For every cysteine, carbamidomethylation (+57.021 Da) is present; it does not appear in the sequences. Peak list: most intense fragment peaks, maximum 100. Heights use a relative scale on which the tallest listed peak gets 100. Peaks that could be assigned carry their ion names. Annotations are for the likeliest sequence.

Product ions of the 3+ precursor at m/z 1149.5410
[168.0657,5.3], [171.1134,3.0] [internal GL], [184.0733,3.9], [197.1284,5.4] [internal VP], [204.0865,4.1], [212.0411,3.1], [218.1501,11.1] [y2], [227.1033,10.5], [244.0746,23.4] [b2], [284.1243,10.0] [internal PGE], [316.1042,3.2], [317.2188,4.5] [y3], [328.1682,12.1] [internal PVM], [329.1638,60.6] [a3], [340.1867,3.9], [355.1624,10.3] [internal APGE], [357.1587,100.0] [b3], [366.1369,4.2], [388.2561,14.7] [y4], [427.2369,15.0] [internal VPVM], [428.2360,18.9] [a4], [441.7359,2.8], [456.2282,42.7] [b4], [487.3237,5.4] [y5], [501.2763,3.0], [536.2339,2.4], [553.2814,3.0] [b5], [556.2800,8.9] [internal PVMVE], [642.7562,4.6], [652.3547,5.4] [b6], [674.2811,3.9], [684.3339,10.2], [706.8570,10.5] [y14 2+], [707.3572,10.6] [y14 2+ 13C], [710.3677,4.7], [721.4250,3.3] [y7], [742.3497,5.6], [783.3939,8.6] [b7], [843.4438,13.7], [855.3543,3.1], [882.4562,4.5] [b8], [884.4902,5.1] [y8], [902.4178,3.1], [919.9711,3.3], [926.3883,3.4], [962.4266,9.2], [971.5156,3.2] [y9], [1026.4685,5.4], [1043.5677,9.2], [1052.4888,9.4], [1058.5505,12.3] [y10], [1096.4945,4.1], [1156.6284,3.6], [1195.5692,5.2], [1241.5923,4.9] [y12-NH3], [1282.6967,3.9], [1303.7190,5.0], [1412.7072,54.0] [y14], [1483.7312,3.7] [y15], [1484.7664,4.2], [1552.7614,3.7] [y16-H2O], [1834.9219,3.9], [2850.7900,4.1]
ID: [+26.0157]-CGLVPVMVEQYDADLCSAPGEASSYYAVAVAK
Assignment confidence: high
Calculated monoisotopic mass: 3445.5880 Da
Mass error: +3.8 ppm
Share of listed intensity explained: 74%

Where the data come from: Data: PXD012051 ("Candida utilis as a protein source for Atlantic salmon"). Species of origin: Salmo salar. Conditions of this sample: material: blood plasma. Cleavage enzyme: trypsin. Spectra from Q Exactive.